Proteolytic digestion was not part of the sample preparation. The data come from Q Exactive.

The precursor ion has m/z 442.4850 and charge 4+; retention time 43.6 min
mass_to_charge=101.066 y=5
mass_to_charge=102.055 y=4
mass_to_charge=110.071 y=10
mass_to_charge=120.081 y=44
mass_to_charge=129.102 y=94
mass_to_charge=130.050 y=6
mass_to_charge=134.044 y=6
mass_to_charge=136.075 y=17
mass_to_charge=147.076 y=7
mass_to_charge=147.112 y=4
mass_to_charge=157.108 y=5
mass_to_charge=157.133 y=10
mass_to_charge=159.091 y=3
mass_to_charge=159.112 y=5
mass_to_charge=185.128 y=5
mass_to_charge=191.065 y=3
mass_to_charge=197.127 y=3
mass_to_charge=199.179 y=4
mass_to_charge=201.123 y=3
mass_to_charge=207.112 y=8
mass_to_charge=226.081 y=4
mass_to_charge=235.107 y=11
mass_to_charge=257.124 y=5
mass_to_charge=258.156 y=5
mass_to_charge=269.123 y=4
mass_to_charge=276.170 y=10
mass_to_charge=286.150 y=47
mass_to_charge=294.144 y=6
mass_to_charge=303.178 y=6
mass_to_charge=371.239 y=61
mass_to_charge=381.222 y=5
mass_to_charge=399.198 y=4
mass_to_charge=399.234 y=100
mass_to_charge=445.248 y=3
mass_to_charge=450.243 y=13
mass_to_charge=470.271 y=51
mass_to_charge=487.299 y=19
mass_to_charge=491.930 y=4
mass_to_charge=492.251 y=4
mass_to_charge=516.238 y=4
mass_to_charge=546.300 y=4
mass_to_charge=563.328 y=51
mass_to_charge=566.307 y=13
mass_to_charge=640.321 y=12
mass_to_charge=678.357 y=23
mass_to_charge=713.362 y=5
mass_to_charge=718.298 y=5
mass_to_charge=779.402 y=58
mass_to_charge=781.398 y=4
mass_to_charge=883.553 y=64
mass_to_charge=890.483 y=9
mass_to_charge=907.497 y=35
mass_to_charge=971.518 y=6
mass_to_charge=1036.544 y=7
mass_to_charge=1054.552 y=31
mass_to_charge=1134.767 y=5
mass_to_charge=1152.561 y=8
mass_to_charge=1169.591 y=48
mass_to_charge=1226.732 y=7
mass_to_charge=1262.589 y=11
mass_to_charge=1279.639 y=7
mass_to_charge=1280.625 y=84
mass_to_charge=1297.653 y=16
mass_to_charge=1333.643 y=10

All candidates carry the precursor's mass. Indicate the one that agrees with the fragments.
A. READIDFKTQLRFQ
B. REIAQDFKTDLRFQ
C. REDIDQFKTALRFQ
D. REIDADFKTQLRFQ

Pick B, REIAQDFKTDLRFQ.

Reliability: 99%
Fragment matches: y1 (147.076) | y2 (294.144) | y3 (450.243) | y4 (563.328) | y5 (678.357) | y6 (779.402) | y7 (907.497) | y9 (1169.591) | y10 (1297.653) | b2 (286.150) | b3 (399.234) | b4 (470.271) | b6 (713.362) | b12+++ (491.930) | y1-NH3 (130.050) | y4-NH3 (546.300) | y7-H2O++ (445.248) | y9-NH3 (1152.561) | y10-H2O (1279.639) | y10-NH3 (1280.625) | y10-H2O++ (640.321) | b2-NH3 (269.123) | b3-H2O (381.222) | a2 (258.156) | a3 (371.239) | int IA-CO (157.133) | int IA (185.128) | int FK (276.170) | Imm-E (102.055) | Imm-F (120.081)